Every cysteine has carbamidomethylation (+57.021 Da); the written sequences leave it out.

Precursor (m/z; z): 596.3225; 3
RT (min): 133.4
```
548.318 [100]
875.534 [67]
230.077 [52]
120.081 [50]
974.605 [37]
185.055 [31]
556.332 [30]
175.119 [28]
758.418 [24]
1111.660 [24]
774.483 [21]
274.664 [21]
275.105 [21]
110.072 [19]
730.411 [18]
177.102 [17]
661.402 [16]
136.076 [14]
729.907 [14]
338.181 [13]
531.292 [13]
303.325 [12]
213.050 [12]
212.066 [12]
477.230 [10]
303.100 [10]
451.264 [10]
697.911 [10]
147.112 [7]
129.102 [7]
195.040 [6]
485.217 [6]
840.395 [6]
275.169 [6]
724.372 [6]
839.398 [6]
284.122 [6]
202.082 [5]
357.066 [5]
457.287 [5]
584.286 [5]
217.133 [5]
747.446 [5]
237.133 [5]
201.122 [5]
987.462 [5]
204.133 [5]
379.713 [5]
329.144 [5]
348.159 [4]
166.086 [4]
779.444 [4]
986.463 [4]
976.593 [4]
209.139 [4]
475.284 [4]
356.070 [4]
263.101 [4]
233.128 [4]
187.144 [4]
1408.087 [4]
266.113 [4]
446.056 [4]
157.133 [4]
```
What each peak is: 175.12 (y1 +R), 451.26 (y3 +YI), 548.32 (y4 +P), 274.66 (y4^2), 661.40 (y5 +L), 774.48 (y6 +L), 875.53 (y7 +T), 974.61 (y8 +V), 1111.66 (y9 +H), 556.33 (y9^2), 729.91 (y12^2 +M[+15.9949]SI), 779.44 (y13^2 +V), 230.08 (b2 +DN), 329.14 (b3 +V), 531.29 (y4-NH3), 697.91 (y12-CH4SO^2), 747.45 (y13-CH4SO^2), 212.07 (b2-H2O), 213.05 (b2-NH3), 202.08 (a2), 201.12 (int. SI), 209.14 (int. HV-CO), 237.13 (int. HV), 338.18 (int. SIH), 348.16 (int. M[+15.9949]SI), 485.22 (int. M[+15.9949]SIH), 110.07 (Imm-H), 136.08 (Imm-Y), 730.41 (y12^2 13C)
Putative peptide: DNVM[+15.9949]SIHVTLLPYIR
Chance of being right: 99%
PTMs: oxidation on M4
Chemical formula: C80H131N21O23S
Mass error: +0.5 ppm
Intensity explained: 65%
Cleavages seen: 10 of 14
Measured neutral mass: 1785.946 Da
Residues the ladder does not order: D1-N2, M4-I6, Y13-I14

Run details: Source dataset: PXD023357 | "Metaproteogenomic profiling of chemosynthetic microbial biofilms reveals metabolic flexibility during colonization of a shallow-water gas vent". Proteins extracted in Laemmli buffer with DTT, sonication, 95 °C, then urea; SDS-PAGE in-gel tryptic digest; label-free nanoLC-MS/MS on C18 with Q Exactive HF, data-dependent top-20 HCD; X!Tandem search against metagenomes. The sample: organism: microbial mat metagenome (Epsilon- and Gammaproteobacteria); material: filamentous microbial biofilm; setting: shallow-water marine gas vent, about 3 m depth; extract: total protein, Laemmli buffer and urea, in-gel trypsin digest; method: label-free nanoLC-MS/MS, C18, Q Exactive HF, data-dependent acquisition. Digestion of the proteins employed trypsin.